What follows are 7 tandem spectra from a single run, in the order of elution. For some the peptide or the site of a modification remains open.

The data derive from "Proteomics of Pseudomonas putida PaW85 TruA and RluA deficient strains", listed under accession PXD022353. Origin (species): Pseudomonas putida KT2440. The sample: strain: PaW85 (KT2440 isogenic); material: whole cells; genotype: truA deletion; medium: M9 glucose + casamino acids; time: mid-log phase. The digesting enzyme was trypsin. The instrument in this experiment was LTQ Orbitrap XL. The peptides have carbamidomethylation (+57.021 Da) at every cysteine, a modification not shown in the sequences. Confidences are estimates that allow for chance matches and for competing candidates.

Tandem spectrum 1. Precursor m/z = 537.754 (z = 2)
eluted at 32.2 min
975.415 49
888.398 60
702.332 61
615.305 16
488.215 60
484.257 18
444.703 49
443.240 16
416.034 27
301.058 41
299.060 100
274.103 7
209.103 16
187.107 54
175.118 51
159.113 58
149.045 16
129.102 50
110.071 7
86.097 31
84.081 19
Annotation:
175.118 → y1+
484.257 → y4+
615.305 → y5+
702.332 → y6+
888.398 → y8+
444.703 → y8++
975.415 → y9+
488.215 → y9++
187.107 → b2+
159.113 → a2+
209.103 → internal AH
274.103 → internal SGE
110.071 → imm H
Top candidate: VSGESMTAHR
Match probability: 99%
Elemental formula: C42H71N15O16S | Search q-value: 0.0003

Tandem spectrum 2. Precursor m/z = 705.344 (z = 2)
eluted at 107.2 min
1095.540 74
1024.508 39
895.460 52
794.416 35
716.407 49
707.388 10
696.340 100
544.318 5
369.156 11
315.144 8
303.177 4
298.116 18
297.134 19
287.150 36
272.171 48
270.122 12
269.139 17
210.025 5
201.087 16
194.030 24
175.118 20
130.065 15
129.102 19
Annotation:
175.118 → y1+
303.177 → y2+
544.318 → y4+
707.388 → y5+
794.416 → y6+
895.460 → y7+
1024.508 → y8+
1095.540 → y9+
315.144 → b2+
297.134 → b2-H2O+
298.116 → b2-NH3+
369.156 → b3-NH3+
287.150 → a2+
696.340 → p-H2O++
201.087 → internal AE
Top candidate: QWAETSYQIQR
Match probability: 99%
Elemental formula: C62H92N18O20 | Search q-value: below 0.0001

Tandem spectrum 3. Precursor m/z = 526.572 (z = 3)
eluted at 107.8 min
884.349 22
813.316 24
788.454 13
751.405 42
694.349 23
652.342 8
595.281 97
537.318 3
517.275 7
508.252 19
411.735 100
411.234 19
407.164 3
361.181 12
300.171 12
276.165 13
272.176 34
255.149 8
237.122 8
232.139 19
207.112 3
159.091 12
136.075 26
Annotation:
232.139 → y2+
361.181 → y3+
508.252 → y4+
595.281 → y5+
694.349 → y6+
813.316 → b7+
407.164 → b7++
884.349 → b8+
Top candidate: SLHMDNDAVSFEGR
Match probability: 90%
Elemental formula: C65H100N20O24S | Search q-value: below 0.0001

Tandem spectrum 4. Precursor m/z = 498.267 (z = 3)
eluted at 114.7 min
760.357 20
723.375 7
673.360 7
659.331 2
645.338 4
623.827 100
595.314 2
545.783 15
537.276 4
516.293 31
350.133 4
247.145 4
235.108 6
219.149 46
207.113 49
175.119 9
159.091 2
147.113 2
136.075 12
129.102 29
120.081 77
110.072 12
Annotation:
175.119 → y1+
659.331 → y5+
545.783 → y9++
595.314 → y10++
623.827 → y11++
673.360 → y12++
247.145 → b2+
537.276 → b10-H2O++
219.149 → a2+
120.081 → imm F
Top candidate: FVGVAGRFPCQVR
Match probability: 99%
Elemental formula: C67H105N21O16S | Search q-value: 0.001

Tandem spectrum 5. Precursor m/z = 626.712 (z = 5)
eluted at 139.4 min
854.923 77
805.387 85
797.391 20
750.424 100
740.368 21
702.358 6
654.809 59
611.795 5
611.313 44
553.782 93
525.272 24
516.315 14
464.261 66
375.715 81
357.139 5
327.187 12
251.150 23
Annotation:
516.315 → y4+
327.187 → y5++
750.424 → y6+
375.715 → y6++
525.272 → y9++
553.782 → y10++
654.809 → y12++
251.150 → b2+
464.261 → b4+
740.368 → b6+
797.391 → b7+
805.387 → b14++
854.923 → b15++
357.139 → internal SDGP
Top candidate: HLNVFEGEQVNRGEVISDGPSDPHDILR
Match probability: 90%
Elemental formula: C134H209N41O46 | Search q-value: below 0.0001

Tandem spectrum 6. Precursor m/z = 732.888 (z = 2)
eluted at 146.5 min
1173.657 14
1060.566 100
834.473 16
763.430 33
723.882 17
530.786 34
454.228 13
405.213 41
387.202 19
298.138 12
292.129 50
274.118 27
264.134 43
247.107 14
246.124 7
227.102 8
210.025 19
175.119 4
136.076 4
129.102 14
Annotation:
454.228 → y4+
763.430 → y7+
834.473 → y8+
1060.566 → y10+
530.786 → y10++
1173.657 → y11+
292.129 → b2+
405.213 → b3+
129.102 → y1-H2O+
274.118 → b2-H2O+
387.202 → b3-H2O+
264.134 → a2+
723.882 → p-H2O++
227.102 → internal PE
298.138 → internal PEA
136.076 → imm Y
Top candidate: QYLPEAPLVYGSK
Match probability: 45%
Close rivals: QYLPEAPIVYGSK - 45%
Mass alone cannot separate the I and L versions.

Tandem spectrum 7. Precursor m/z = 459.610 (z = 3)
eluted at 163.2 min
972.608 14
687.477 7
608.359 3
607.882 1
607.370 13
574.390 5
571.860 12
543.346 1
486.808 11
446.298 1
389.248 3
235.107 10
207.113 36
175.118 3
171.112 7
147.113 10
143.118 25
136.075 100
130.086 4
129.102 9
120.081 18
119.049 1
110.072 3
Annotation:
147.113 → y1+
446.298 → y4+
574.390 → y5+
687.477 → y6+
972.608 → y9+
486.808 → y9++
543.346 → y10++
571.860 → y11++
235.107 → b2+
129.102 → y1-H2O+
130.086 → y1-NH3+
207.113 → a2+
143.118 → internal GI-CO
171.112 → internal GI
136.075 → imm Y
Top candidate: YAGIGDIIKVTVK
Match probability: 99%
Elemental formula: C64H109N15O18 | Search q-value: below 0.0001